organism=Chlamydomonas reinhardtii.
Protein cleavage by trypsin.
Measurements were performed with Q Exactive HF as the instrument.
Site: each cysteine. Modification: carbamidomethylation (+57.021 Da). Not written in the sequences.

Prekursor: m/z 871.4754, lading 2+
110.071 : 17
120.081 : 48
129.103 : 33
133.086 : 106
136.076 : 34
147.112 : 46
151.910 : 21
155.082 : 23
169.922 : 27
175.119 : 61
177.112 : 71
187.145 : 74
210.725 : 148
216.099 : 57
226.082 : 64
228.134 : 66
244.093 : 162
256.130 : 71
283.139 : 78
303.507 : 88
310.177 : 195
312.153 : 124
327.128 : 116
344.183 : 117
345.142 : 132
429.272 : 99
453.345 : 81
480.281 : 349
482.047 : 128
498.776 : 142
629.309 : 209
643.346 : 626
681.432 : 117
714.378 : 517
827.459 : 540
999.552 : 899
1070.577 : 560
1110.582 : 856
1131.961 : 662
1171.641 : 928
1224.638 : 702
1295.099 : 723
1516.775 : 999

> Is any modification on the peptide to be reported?
Negative.

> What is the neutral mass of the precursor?
The value is 1740.936 Da, the product of (m/z − 1.00728) and 2.

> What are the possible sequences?
* LINETTATALAYGIYK: near certain, 99%

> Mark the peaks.
  1171.641 y11
  999.552 y9
  643.346 y5
  1070.577 y10
  827.459 y7
  714.378 y6
  480.281 y4
  310.177 y2
  244.093 NE internal
  345.142 NET internal
  327.128 NET-H2O internal
  228.134 IN internal
  226.082 NE-H2O internal
  216.099 NE-CO internal
  147.112 y1
  136.076 immonium Y
  129.103 y1-H2O

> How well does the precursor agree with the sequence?
The computed m/z is 871.4722; the error is therefore +3.7 ppm.

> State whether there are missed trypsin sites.
None.

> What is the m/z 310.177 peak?
The ion y2 accounts for m/z 310.177: the last 2 residues (YK), charge 1+.

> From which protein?
Uncharacterized protein (CHLRE_16g677000v5, A0A2K3CVB0), residues 144 to 159.